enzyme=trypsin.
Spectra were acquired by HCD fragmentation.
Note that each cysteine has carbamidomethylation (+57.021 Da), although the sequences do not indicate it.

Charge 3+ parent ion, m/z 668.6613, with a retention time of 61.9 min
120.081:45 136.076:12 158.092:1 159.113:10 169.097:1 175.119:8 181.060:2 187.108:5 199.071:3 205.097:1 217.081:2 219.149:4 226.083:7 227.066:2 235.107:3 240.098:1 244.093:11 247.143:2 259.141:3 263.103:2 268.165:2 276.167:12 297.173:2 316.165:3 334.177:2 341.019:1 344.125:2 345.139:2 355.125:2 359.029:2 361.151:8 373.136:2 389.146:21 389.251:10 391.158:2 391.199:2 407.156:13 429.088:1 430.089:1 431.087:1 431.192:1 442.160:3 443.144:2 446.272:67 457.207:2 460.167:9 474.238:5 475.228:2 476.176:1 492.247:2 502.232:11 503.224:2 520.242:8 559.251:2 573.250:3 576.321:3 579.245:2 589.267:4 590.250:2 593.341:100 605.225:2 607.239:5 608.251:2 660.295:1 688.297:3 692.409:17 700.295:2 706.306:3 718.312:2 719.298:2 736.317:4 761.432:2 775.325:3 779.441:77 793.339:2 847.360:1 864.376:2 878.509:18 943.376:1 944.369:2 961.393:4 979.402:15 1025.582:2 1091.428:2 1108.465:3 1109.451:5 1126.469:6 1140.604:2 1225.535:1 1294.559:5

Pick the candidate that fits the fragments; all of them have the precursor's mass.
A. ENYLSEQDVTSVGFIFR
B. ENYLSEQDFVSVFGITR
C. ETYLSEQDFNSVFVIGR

Candidate B. Matches (b and y ions) = 9 for A, 19 for B and 1 for C.

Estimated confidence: 99%
Fragment matches:
ion	m/z
y1	175.119
y2	276.167
y3	389.251
y4	446.272
y5	593.341
y5^2	297.173
y6	692.409
y7	779.441
y8	878.509
y9	1025.582
y10	1140.604
b2	244.093
b3	407.156
b4	520.242
b6	736.317
b7	864.376
b8	979.402
b9	1126.469
b10	1225.535
y1-NH3	158.092
y2-NH3	259.141
y7-H2O	761.432
b2-H2O	226.083
b2-NH3	227.066
b3-H2O	389.146
b4-H2O	502.232
b5-H2O	589.267
b5-NH3	590.250
b8-H2O	961.393
b9-H2O	1108.465
b9-NH3	1109.451
b11-H2O	1294.559
a4	492.247
internal-VS-CO	159.113
internal-VS-H2O	169.097
internal-VS	187.108
internal-SE-H2O	199.071
internal-FG	205.097
internal-SE	217.081
internal-FV-CO	219.149
internal-DF-CO	235.107
internal-FV	247.143
internal-DF	263.103
internal-FVS-H2O	316.165
internal-FVS	334.177
internal-SEQ	345.139
internal-EQD-H2O	355.125
internal-EQD	373.136
internal-NYL	391.199
internal-SEQD	460.167
imm F	120.081
imm Y	136.076